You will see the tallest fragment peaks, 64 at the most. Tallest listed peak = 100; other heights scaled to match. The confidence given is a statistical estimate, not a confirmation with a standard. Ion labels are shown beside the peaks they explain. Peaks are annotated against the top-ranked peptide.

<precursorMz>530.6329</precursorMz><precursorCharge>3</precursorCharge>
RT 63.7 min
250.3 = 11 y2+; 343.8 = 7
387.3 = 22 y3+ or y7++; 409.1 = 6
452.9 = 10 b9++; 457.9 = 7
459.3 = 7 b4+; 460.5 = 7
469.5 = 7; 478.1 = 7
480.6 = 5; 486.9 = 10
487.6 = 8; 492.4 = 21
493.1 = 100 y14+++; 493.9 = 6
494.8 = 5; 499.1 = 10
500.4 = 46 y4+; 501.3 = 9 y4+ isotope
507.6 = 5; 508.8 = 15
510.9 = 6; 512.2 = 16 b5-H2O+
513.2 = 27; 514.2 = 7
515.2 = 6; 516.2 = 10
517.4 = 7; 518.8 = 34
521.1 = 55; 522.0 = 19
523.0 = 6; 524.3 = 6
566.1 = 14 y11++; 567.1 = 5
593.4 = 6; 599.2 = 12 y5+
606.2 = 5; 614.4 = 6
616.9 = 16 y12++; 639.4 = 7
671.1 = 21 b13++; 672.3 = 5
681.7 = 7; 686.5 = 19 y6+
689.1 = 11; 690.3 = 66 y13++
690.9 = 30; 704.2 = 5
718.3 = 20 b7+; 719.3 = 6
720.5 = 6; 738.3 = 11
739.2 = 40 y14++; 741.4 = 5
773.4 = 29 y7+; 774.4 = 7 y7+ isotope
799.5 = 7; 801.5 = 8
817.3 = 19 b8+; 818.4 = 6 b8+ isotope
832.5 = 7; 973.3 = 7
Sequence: LPFTAMGVSSVIHPK(+6.02)
Confidence: 0.99
Other candidates: n/a
PTMs: a heavy SILAC label on K15 | Calculated monoisotopic mass: 1588.8743 Da | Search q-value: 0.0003 | Protein: Oxygen-dependent coproporphyrinogen-III oxidase, mitochondrial (Cpox, P36552) | Position in protein: 225-239 | Protein's organism: Mus musculus | Precursor neutral mass: 1588.877 Da | Residues whose order the peaks leave open: A5-G7, I12-H13, P14-K15

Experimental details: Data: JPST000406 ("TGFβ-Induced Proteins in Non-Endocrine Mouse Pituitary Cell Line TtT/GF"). The sample was taken from Mus musculus. Sample details: strain: TtT/GF; material: cultured cells; silac mix: vehicle (light) and TGFβ (heavy); fraction: fraction 24. The peptides come from proteins digested with trypsin. Recorded on LTQ Orbitrap. Fragment m/z values are accurate only to about 0.5.